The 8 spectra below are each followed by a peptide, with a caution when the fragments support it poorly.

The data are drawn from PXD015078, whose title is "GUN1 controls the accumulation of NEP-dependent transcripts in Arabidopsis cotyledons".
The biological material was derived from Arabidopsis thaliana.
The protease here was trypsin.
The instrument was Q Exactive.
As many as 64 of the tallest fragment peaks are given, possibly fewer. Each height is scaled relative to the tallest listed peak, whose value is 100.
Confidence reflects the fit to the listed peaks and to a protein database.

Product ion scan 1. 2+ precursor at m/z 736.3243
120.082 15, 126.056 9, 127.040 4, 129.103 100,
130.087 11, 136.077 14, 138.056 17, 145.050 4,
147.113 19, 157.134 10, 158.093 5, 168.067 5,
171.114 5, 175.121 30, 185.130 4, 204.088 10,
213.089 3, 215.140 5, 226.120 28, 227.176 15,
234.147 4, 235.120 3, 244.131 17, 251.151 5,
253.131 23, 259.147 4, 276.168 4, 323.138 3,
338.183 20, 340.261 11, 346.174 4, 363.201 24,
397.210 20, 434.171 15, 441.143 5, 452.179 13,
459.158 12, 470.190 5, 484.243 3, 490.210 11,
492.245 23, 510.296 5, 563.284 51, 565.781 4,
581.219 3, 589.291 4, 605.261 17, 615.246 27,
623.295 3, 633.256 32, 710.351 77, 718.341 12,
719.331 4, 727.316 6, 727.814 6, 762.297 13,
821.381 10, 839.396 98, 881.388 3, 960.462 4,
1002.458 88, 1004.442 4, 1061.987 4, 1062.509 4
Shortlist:
- [Glu->pyro-Glu]-EDDKYEFAESTR (0.75)
Matched peaks:
| m/z | ion |
|---|---|
| 175.121 | y(1) +R |
| 276.168 | y(2) +T |
| 363.201 | y(3) +S |
| 492.245 | y(4) +E |
| 563.284 | y(5) +A |
| 710.351 | y(6) +F |
| 839.396 | y(7) +E |
| 1002.458 | y(8) +Y |
| 565.781 | y(9)^2+ +K |
| 623.295 | y(10)^2+ +D |
| 470.190 | b(4) |
| 633.256 | b(5) +Y |
| 762.297 | b(6) +E |
| 158.093 | y(1)-17 |
| 346.174 | y(3)-17 |
| 821.381 | y(7)-18 |
| 452.179 | b(4)-18 |
| 615.246 | b(5)-18 |
| 605.261 | a(5) |
| 727.316 | precursor-18^2+ |
| 727.814 | precursor-17^2+ |
| 244.131 | DK internal |
| 120.082 | imm. F |
| 136.077 | imm. Y |

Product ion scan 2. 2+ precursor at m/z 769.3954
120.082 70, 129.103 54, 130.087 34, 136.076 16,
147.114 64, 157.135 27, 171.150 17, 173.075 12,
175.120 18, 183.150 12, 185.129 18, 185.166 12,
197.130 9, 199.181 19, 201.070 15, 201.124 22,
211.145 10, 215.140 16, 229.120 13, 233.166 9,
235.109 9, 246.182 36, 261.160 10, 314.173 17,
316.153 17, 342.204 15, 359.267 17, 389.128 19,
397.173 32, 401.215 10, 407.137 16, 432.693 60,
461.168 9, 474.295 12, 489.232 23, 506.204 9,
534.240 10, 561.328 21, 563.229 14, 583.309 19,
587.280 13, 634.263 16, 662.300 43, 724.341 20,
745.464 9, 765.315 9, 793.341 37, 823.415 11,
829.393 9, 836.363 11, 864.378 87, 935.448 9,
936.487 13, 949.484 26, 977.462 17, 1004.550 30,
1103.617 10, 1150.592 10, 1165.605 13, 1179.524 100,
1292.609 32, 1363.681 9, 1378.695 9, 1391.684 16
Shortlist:
- M[Oxidation]AS[Dehydrated]FVGAMAISDLVK (0.65)
Matched peaks:
| m/z | ion |
|---|---|
| 147.114 | y(1) +K |
| 246.182 | y(2) +V |
| 359.267 | y(3) +L |
| 474.295 | y(4) +D |
| 561.328 | y(5) +S |
| 1004.550 | y(10) |
| 1103.617 | y(11) +V |
| 534.240 | b(5) |
| 662.300 | b(7) +GA |
| 793.341 | b(8) +M |
| 864.378 | b(9) +A |
| 977.462 | b(10) +I |
| 1179.524 | b(12) +SD |
| 1292.609 | b(13) +L |
| 1391.684 | b(14) +V |
| 129.103 | y(1)-18 |
| 130.087 | y(1)-17 |
| 201.070 | b(2)-18 |
| 1363.681 | a(14) |
| 157.135 | AI-28 internal |
| 185.129 | AI internal |
| 201.124 | IS internal |
| 229.120 | DL internal |
| 316.153 | ISD internal |
| 120.082 | imm. F |

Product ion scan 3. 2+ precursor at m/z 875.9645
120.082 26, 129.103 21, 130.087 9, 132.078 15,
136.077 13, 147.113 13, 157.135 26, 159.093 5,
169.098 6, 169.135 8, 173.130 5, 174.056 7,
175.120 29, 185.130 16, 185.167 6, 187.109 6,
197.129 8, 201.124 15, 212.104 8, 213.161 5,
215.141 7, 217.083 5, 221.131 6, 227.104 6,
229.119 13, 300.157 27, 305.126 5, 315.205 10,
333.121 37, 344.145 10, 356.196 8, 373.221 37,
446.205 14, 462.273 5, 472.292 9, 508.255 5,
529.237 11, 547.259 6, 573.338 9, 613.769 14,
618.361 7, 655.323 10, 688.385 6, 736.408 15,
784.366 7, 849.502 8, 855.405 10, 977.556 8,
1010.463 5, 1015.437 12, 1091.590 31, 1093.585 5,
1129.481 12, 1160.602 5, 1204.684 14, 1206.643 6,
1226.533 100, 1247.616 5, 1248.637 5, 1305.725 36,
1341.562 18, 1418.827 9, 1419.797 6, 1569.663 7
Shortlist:
- NW[Dioxidation]ITINQLYTVPTR (0.90)
Matched peaks:
| m/z | ion |
|---|---|
| 175.120 | y(1) +R |
| 373.221 | y(3) +PT |
| 472.292 | y(4) +V |
| 573.338 | y(5) +T |
| 736.408 | y(6) +Y |
| 849.502 | y(7) +L |
| 977.556 | y(8) +Q |
| 1091.590 | y(9) +N |
| 1204.684 | y(10) +I |
| 1305.725 | y(11) +T |
| 1418.827 | y(12) +I |
| 333.121 | b(2) +NW[Dioxidation] |
| 446.205 | b(3) +I |
| 547.259 | b(4) +T |
| 356.196 | y(3)-17 |
| 529.237 | b(4)-18 |
| 305.126 | a(2) |
| 136.077 | imm. Y |
| 159.093 | imm. W |

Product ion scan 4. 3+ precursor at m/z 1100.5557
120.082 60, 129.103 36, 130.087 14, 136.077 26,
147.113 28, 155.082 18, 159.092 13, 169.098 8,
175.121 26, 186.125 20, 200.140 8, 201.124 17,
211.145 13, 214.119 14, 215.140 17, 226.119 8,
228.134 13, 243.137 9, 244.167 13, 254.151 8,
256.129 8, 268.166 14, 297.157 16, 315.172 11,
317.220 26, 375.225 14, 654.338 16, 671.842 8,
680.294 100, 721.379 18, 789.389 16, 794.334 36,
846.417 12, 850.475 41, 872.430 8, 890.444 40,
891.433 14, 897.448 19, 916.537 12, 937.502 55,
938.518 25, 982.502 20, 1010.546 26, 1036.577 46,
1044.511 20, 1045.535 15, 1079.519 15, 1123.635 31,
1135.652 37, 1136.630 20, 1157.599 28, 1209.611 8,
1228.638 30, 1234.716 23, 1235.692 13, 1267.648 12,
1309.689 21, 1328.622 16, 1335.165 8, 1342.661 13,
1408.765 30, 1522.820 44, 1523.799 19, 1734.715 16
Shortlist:
- NVTVDELLEADEVFC[Carbamidomethyl]TGTAVVVSPVGSVTYK selected as M+1 (0.90)
Matched peaks:
| m/z | ion |
|---|---|
| 147.113 | y(1) +K |
| 654.338 | y(6) |
| 850.475 | y(8) +PV |
| 937.502 | y(9) +S |
| 1036.577 | y(10) +V |
| 1135.652 | y(11) +V |
| 1234.716 | y(12) +V |
| 214.119 | b(2) +NV |
| 315.172 | b(3) +T |
| 1328.622 | b(12) |
| 129.103 | y(1)-18 |
| 130.087 | y(1)-17 |
| 297.157 | b(3)-18 |
| 186.125 | a(2) |
| 254.151 | PVG internal |
| 120.082 | imm. F |
| 136.077 | imm. Y |

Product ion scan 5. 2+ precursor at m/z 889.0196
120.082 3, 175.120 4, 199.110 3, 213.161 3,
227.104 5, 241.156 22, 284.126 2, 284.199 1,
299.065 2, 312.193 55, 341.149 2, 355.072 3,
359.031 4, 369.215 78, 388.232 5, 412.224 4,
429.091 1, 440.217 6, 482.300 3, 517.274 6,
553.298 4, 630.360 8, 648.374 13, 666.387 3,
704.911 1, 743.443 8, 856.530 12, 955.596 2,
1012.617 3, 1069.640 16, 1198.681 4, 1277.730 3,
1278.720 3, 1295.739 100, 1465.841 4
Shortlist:
- [Formyl]-LVAGLPEGGVLLLENVR (0.90)
Matched peaks:
| m/z | ion |
|---|---|
| 175.120 | y(1) +R |
| 388.232 | y(3) +NV |
| 517.274 | y(4) +E |
| 630.360 | y(5) +L |
| 743.443 | y(6) +L |
| 856.530 | y(7) +L |
| 955.596 | y(8) +V |
| 1012.617 | y(9) +G |
| 1069.640 | y(10) +G |
| 1198.681 | y(11) +E |
| 1295.739 | y(12) +P |
| 648.374 | y(12)^2+ |
| 704.911 | y(13)^2+ +L |
| 1465.841 | y(14) +G |
| 241.156 | b(2) +[Formyl]-LV |
| 312.193 | b(3) +A |
| 369.215 | b(4) +G |
| 482.300 | b(5) +L |
| 1277.730 | y(12)-18 |
| 1278.720 | y(12)-17 |
| 213.161 | a(2) |
| 284.199 | a(3) |
| 199.110 | PE-28 internal |
| 227.104 | PE internal |
| 284.126 | PEG internal |
| 341.149 | PEGG internal |
| 440.217 | PEGGV internal |
| 553.298 | PEGGVL internal |

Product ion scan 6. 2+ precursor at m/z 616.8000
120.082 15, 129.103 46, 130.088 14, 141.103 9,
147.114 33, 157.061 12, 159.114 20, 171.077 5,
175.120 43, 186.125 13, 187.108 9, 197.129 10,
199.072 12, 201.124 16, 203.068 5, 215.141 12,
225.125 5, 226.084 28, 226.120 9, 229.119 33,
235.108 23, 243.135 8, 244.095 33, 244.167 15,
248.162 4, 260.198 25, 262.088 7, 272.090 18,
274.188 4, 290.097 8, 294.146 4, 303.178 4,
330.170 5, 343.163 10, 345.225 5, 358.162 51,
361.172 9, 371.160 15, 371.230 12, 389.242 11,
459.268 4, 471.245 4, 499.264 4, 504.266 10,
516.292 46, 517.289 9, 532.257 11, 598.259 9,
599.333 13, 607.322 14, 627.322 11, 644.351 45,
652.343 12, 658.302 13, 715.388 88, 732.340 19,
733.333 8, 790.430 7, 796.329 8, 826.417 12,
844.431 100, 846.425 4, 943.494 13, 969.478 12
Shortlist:
- [Formyl]-SSSVEAQGNAVR (0.35)
- S[Formyl]SSVEAQGNAVR (0.20)
- SS[Formyl]SVEAQGNAVR (0.20)
- SSS[Formyl]VEAQGNAVR (0.10)
Matched peaks for the leading candidate:
| m/z | ion |
|---|---|
| 175.120 | y(1) +R |
| 274.188 | y(2) +V |
| 345.225 | y(3) +A |
| 459.268 | y(4) +N |
| 516.292 | y(5) +G |
| 644.351 | y(6) +Q |
| 715.388 | y(7) +A |
| 844.431 | y(8) +E |
| 943.494 | y(9) +V |
| 203.068 | b(2) +[Formyl]-SS |
| 290.097 | b(3) +S |
| 499.264 | y(5)-17 |
| 627.322 | y(6)-17 |
| 826.417 | y(8)-18 |
| 272.090 | b(3)-18 |
| 371.160 | b(4)-18 |

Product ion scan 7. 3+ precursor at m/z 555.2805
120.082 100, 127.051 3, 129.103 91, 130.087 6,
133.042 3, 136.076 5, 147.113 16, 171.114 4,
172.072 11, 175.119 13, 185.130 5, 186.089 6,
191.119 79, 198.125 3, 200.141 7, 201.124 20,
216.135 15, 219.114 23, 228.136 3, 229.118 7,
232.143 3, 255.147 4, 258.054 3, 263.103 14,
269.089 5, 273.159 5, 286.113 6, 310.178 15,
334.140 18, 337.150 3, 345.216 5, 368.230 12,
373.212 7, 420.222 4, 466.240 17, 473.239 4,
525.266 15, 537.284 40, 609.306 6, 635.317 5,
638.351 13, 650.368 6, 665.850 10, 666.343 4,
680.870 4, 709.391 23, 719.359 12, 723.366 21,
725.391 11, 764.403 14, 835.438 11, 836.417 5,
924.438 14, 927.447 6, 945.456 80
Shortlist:
- AFDLGSKPEGTS[Formyl]TPTK (0.50)
- AFDLGSKPEGT[Formyl]STPTK (0.15)
- AFDLGSKPEGTST[Formyl]PTK (0.15)
- AFDLGSKPEGTSTPT[Formyl]K (0.10)
Matched peaks for the leading candidate:
| m/z | ion |
|---|---|
| 147.113 | y(1) +K |
| 345.216 | y(3) +PT |
| 537.284 | y(10)^2+ |
| 609.306 | y(12)^2+ +GS |
| 665.850 | y(13)^2+ +L |
| 723.366 | y(14)^2+ +D |
| 219.114 | b(2) +AF |
| 334.140 | b(3) +D |
| 945.456 | b(9) |
| 473.239 | b(9)^2+ |
| 129.103 | y(1)-18 |
| 130.087 | y(1)-17 |
| 927.447 | b(9)-18 |
| 191.119 | a(2) |
| 171.114 | LG internal |
| 198.125 | SK-18 internal |
| 201.124 | DL-28 internal |
| 216.135 | SK internal |
| 229.118 | DL internal |
| 255.147 | GSK-18 internal |
| 263.103 | FD internal |
| 273.159 | GSK internal |
| 120.082 | imm. F |

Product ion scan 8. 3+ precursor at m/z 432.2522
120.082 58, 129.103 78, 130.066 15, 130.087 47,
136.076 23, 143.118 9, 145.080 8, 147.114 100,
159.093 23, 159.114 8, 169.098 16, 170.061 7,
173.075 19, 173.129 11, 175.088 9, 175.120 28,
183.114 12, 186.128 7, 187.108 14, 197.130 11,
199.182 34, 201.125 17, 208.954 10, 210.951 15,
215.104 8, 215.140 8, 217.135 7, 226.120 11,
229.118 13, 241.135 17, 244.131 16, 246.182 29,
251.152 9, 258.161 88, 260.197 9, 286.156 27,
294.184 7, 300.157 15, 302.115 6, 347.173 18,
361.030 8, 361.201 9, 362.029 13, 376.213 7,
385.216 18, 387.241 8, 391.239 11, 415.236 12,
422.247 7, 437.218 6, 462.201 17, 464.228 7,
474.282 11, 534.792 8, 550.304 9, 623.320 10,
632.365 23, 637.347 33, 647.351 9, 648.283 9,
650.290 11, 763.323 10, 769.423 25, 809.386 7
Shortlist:
- IIDAIHSGS[Formyl]LLK (0.20)
- IIDAIHS[Formyl]GSLLK (0.20)
Matched peaks for the leading candidate:
| m/z | ion |
|---|---|
| 147.114 | y(1) +K |
| 260.197 | y(2) +L |
| 632.365 | y(6) |
| 769.423 | y(7) +H |
| 385.216 | y(7)^2+ |
| 534.792 | y(10)^2+ +DAI |
| 129.103 | y(1)-18 |
| 130.087 | y(1)-17 |
| 376.213 | y(7)-18^2+ |
| 199.182 | a(2) |
| 300.157 | IDA internal |
| 437.218 | DAIH internal |